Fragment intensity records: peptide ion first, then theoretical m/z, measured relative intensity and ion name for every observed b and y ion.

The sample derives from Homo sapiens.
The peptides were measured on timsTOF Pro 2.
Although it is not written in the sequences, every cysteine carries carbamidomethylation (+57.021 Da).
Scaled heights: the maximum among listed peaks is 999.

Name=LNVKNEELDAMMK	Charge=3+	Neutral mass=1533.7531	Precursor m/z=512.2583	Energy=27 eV
mz:595.258 I:999 id:y5
mz:414.217 I:663 id:b7(2+)
mz:604.786 I:646 id:y10(2+)
mz:711.342 I:629 id:y12(2+)
mz:654.320 I:551 id:y11(2+)
mz:827.426 I:491 id:b7
mz:278.153 I:474 id:y2
mz:1208.565 I:370 id:y10
mz:1080.470 I:336 id:y9
mz:698.383 I:276 id:b6
mz:480.231 I:250 id:y4
mz:409.194 I:207 id:y3
mz:837.384 I:207 id:y7
mz:327.203 I:198 id:b3
mz:708.342 I:198 id:y6
mz:966.427 I:198 id:y8
mz:569.341 I:103 id:b5

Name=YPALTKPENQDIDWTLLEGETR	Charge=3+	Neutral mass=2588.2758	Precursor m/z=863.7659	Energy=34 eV
mz:685.851 I:999 id:b12(2+)
mz:704.357 I:806 id:y6
mz:462.231 I:779 id:y4
mz:1064.533 I:779 id:b18(2+)
mz:943.470 I:770 id:b16(2+)
mz:552.788 I:742 id:y9(2+)
mz:591.273 I:724 id:y5
mz:629.309 I:697 id:b11(2+)
mz:743.365 I:687 id:b13(2+)
mz:610.301 I:641 id:y10(2+)
mz:836.404 I:623 id:b14(2+)
mz:546.292 I:596 id:b5
mz:1073.027 I:596 id:y18(2+)
mz:332.160 I:559 id:b3
mz:1129.569 I:522 id:y19(2+)
mz:918.489 I:504 id:y8
mz:958.455 I:495 id:y16(2+)
mz:1104.568 I:495 id:y9
mz:1000.012 I:486 id:b17(2+)
mz:674.387 I:422 id:b6
mz:817.441 I:422 id:y7
mz:1219.595 I:422 id:y10
mz:276.167 I:394 id:y2
mz:900.483 I:394 id:b8
mz:1208.089 I:348 id:b21(2+)
mz:1257.611 I:321 id:b11
mz:886.928 I:293 id:b15(2+)
mz:1022.503 I:247 id:y17(2+)
mz:1165.087 I:229 id:y20(2+)
mz:1157.566 I:220 id:b20(2+)

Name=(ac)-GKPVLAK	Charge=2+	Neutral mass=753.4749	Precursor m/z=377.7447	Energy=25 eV
mz:424.255 I:999 id:b4
mz:331.234 I:818 id:y3
mz:218.150 I:746 id:y2
mz:537.340 I:622 id:b5
mz:430.302 I:558 id:y4
mz:228.134 I:521 id:b2
mz:325.187 I:521 id:b3
mz:608.377 I:384 id:b6

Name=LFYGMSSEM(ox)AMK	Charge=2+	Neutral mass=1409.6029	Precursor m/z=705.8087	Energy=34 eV
mz:799.332 I:999 id:y7
mz:1264.505 I:969 id:b11
mz:612.285 I:939 id:b5
mz:987.394 I:910 id:y9
mz:625.268 I:895 id:y5
mz:930.373 I:820 id:y8
mz:1150.458 I:805 id:y10
mz:699.317 I:656 id:b6
mz:261.160 I:492 id:b2
mz:424.223 I:477 id:b3
mz:712.300 I:477 id:y6
mz:496.226 I:209 id:y4
mz:481.245 I:179 id:b4
mz:1133.464 I:149 id:b10

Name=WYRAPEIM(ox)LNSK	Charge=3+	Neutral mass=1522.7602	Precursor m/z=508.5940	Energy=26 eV
mz:669.348 I:999 id:y11(2+)
mz:689.335 I:905 id:b11(2+)
mz:947.487 I:843 id:y8
mz:608.307 I:759 id:y5
mz:587.816 I:739 id:y10(2+)
mz:461.272 I:583 id:y4
mz:506.251 I:562 id:b3
mz:850.434 I:385 id:y7
mz:803.383 I:312 id:b6
mz:402.195 I:291 id:b6(2+)
mz:916.468 I:291 id:b7
mz:721.391 I:281 id:y6
mz:509.766 I:177 id:y9(2+)
mz:577.288 I:114 id:b4

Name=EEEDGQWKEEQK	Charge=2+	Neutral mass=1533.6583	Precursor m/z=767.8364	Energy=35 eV
mz:275.171 I:999 id:y2
mz:1276.580 I:926 id:y10
mz:404.214 I:767 id:y3
mz:661.352 I:634 id:y5
mz:1388.560 I:524 id:b11
mz:975.489 I:475 id:y7
mz:688.242 I:463 id:b6
mz:1002.416 I:451 id:b8
mz:533.257 I:378 id:y4
mz:1131.459 I:353 id:b9
mz:1147.538 I:329 id:y9
mz:503.162 I:292 id:b4
mz:874.321 I:146 id:b7
mz:847.431 I:122 id:y6

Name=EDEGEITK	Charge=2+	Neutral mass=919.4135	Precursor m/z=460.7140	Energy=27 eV
mz:490.287 I:999 id:y4
mz:676.351 I:940 id:y6
mz:547.309 I:803 id:y5
mz:361.245 I:735 id:y3
mz:245.077 I:696 id:b2
mz:431.141 I:685 id:b4
mz:248.160 I:656 id:y2
mz:791.378 I:588 id:y7

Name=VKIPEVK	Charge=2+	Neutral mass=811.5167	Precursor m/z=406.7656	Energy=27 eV
mz:472.277 I:999 id:y4
mz:713.456 I:318 id:y6
mz:341.255 I:194 id:b3
mz:567.350 I:149 id:b5
mz:375.224 I:141 id:y3
mz:585.361 I:122 id:y5
mz:438.307 I:95 id:b4
mz:666.419 I:75 id:b6

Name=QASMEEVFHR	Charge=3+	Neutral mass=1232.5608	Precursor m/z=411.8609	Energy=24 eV
mz:459.246 I:999 id:y3
mz:687.357 I:973 id:y5
mz:816.400 I:909 id:y6
mz:547.218 I:704 id:b5
mz:517.740 I:666 id:y8(2+)
mz:558.315 I:141 id:y4

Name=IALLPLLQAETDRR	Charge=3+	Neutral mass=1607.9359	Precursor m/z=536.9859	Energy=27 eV
mz:599.831 I:999 id:y10(2+)
mz:748.433 I:762 id:y13(2+)
mz:656.373 I:758 id:y11(2+)
mz:712.915 I:714 id:y12(2+)
mz:298.213 I:397 id:b3
mz:494.762 I:397 id:y8(2+)
mz:331.220 I:361 id:y2
mz:411.297 I:277 id:b4
mz:1198.654 I:272 id:y10
mz:676.337 I:223 id:y5
mz:875.433 I:201 id:y7
mz:547.295 I:178 id:y4

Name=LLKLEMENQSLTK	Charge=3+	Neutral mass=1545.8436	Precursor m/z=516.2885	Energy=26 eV
mz:660.845 I:999 id:y11(2+)
mz:690.378 I:864 id:y6
mz:597.397 I:829 id:b5
mz:819.421 I:787 id:y7
mz:410.214 I:729 id:y7(2+)
mz:448.277 I:699 id:y4
mz:475.734 I:646 id:y8(2+)
mz:857.480 I:623 id:b7
mz:248.160 I:576 id:y2
mz:576.335 I:558 id:y5
mz:468.354 I:546 id:b4
mz:364.722 I:540 id:b6(2+)
mz:717.387 I:511 id:y12(2+)
mz:950.461 I:500 id:y8
mz:728.438 I:476 id:b6
mz:355.270 I:470 id:b3
mz:486.265 I:423 id:b8(2+)
mz:429.244 I:394 id:b7(2+)
mz:361.245 I:382 id:y3
mz:227.175 I:359 id:b2
mz:550.294 I:359 id:b9(2+)
mz:593.810 I:300 id:b10(2+)
mz:1079.504 I:159 id:y9
mz:1186.614 I:141 id:b10
mz:971.523 I:65 id:b8